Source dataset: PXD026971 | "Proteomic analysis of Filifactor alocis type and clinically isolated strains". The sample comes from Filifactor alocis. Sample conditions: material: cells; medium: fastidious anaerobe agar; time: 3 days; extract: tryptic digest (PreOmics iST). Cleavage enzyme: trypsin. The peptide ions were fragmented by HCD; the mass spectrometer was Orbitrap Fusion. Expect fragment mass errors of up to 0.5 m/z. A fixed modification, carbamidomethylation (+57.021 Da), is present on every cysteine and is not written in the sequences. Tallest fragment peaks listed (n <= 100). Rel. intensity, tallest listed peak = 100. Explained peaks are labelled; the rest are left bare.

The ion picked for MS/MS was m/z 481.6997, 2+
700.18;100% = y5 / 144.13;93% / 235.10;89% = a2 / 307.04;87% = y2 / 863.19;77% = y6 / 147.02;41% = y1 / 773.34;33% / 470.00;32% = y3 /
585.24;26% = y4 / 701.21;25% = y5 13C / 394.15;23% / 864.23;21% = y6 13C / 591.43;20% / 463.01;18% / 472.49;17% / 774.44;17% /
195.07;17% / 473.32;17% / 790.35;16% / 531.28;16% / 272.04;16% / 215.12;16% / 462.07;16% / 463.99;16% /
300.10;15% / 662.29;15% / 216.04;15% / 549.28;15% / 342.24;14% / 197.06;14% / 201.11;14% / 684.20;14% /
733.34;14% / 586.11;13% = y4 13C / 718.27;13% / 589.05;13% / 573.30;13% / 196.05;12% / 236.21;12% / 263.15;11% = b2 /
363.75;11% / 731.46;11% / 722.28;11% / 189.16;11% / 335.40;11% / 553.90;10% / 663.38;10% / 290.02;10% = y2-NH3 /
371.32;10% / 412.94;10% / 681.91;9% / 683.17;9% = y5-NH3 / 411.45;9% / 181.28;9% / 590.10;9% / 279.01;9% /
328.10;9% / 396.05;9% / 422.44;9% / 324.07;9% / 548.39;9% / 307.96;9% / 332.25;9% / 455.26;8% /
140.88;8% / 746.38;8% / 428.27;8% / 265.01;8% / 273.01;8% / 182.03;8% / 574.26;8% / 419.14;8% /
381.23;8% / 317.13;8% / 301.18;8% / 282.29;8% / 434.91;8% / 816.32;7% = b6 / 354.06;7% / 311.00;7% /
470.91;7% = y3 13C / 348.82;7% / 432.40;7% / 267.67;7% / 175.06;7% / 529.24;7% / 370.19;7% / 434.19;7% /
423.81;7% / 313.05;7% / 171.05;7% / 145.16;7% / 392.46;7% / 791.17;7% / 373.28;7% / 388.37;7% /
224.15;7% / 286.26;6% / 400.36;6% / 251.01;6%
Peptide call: VYDDYCK
Estimated confidence: very strong
Calculated monoisotopic mass: 961.3851 Da; Intensity explained: 36%; Bonds covered: 6 of 6; Organism: Filifactor alocis; Observed mass: 961.385 Da